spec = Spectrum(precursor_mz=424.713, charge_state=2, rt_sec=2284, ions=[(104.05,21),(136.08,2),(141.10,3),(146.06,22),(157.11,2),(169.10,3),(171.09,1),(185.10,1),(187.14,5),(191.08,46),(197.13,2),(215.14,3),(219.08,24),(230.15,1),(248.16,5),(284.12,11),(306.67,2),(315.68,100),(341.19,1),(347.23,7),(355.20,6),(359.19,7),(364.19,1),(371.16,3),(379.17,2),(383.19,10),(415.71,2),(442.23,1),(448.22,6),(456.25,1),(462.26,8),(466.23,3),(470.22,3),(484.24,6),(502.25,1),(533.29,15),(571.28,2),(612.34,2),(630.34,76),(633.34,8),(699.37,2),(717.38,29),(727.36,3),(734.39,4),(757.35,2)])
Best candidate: MSPADVTK
Match confidence: 0.99
Intensity explained: 80%
Taxon: Heligmosomoides polygyrus
Cleavage: one end was not made by the enzyme
Order taken from the database: T7-K8
Peak annotations:
104.05 M immonium
191.08 a(2)
219.08 b(2)
230.15 y(2)-H2O
248.16 y(2)
284.12 int PAD
306.67 y(6)-H2O++
315.68 y(6)++
347.23 y(3)
359.19 y(7)++
383.19 int PADV
415.71 p-H2O++
462.26 y(4)
484.24 int PADVT
533.29 y(5)
612.34 y(6)-H2O
630.34 y(6)
699.37 y(7)-H2O
717.38 y(7)

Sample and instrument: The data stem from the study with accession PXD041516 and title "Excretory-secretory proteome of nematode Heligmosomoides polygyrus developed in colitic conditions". Derived from Heligmosomoides polygyrus bakeri. Recorded for this sample: material: excretory-secretory products; time: L4 stage (6 days post infection). Proteolysis: trypsin. The experiment used LTQ Orbitrap Elite as its mass spectrometer.